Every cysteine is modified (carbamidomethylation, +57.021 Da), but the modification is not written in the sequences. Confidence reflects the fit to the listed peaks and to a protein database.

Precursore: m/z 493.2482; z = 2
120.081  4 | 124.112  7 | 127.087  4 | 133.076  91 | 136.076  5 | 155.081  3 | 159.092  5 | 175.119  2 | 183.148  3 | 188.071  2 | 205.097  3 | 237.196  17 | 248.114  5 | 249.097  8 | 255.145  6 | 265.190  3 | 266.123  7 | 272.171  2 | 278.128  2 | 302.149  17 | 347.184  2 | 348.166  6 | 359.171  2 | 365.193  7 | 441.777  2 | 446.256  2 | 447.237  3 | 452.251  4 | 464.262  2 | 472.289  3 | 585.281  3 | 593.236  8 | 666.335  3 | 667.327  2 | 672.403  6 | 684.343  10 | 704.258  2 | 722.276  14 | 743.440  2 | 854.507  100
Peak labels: Imm-Y = 136.076, Imm-W = 159.092, y1 = 205.097, b2-H2O = 248.114, b2-NH3 = 249.097, b2 = 266.123, y2 = 302.149, b3-H2O = 347.184, b3-NH3 = 348.166, y3 = 359.171, b3 = 365.193, b4-NH3 = 447.237, b4 = 464.262, b6-H2O = 666.335, b6 = 684.343
Possible peptides:
1. QHVVYGPW (confidence 99%)
Chemical formula: C48H64N12O11
Calculated monoisotopic mass: 984.4818 Da
Mass error: +0.1 ppm
Share of listed intensity explained: 23%
Backbone bonds with an ion: 6 of 7
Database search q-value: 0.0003
Protein: Extracellular matrix protein 1 (ECM1, Q16610)
Residues: 186-193
Taxon: Homo sapiens
Order not fixed by the main ion series: Q1-H2

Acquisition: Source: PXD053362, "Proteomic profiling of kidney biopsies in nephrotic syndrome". The specimen is from Homo sapiens. Sample conditions: material: laser-microdissected kidney biopsy tissue (FFPE); clinical group: idiopathic nephrotic syndrome. Proteolytic enzyme: trypsin. The fragmentation method was HCD, and the measurements were made on Orbitrap Exploris 480.